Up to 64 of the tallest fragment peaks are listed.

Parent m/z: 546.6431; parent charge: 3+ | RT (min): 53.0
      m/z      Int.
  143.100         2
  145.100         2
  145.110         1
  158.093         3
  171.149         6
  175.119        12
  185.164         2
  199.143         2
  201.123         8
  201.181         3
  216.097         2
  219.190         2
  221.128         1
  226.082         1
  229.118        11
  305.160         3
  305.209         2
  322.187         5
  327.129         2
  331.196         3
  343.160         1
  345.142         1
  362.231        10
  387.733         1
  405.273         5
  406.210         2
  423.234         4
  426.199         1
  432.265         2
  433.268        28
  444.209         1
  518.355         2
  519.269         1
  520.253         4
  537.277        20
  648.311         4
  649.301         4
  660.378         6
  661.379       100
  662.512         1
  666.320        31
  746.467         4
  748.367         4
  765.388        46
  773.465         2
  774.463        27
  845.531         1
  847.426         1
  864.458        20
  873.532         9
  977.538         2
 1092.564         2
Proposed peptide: (itraq8)-GALDIVVENTFR
Est. probability: 0.99
Molecular formula: C66[13C]7H120N19[15N]O22; Calculated mass: 1636.9091 Da; Explained intensity: 91%; Neutral mass: 1636.907 Da; Stretches of unproven order: none
Peak identities:
mz,ion
158.093,y1-NH3
171.149,int VV-CO
175.119,y1
199.143,int VV
201.123,int LD-CO
216.097,int NT
229.118,int LD
305.160,y2-NH3
305.209,tag ion
322.187,y2
327.129,int ENT-H2O
343.160,int VEN
345.142,int ENT
362.231,b1
405.273,a2
406.210,y3-NH3
423.234,y3
433.268,b2
444.209,int VENT
518.355,a3
519.269,y4-H2O
520.253,y4-NH3
537.277,y4
648.311,y5-H2O
661.379,b4
666.320,y5
746.467,a5
748.367,y6-NH3
765.388,y6
774.463,b5
847.426,y7-NH3
864.458,y7
873.532,b6
977.538,y8
1092.564,y9

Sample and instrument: Sampled organism(s): Penaeus vannamei. The sample: material: hepatopancreas; treatment: white spot syndrome virus infection; time: 12 h post infection. Digestion protease: trypsin. MS instrument: Q Exactive HF.